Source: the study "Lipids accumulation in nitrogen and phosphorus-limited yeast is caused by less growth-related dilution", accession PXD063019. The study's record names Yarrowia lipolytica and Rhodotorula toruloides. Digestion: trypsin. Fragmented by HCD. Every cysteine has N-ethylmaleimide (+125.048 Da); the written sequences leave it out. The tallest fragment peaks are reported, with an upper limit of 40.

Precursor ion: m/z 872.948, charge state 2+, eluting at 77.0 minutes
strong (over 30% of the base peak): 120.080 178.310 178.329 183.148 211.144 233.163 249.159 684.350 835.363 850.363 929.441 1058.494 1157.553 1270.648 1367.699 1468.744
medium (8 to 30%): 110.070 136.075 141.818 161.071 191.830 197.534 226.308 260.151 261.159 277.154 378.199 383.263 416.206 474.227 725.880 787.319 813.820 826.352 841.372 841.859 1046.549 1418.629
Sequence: IYTPLVEECGLQVR (0.90)
PTMs: only the fixed ones
Molecular formula: C78H125N19O24S
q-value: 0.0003
Neutral mass: 1743.881 Da
Order taken from the database: I1-Y2, E8-R14
Fragment ions: 929.441: y7, 1058.494: y8 +E, 1157.553: y9 +V, 1270.648: y10 +L, 1367.699: y11 +P, 684.350: y11++, 1468.744: y12 +T, 277.154: b2 +IY, 378.199: b3 +T, 725.880: y12-H2O++, 249.159: a2, 183.148: internal PL-CO, 211.144: internal PL, 136.075: immonium Y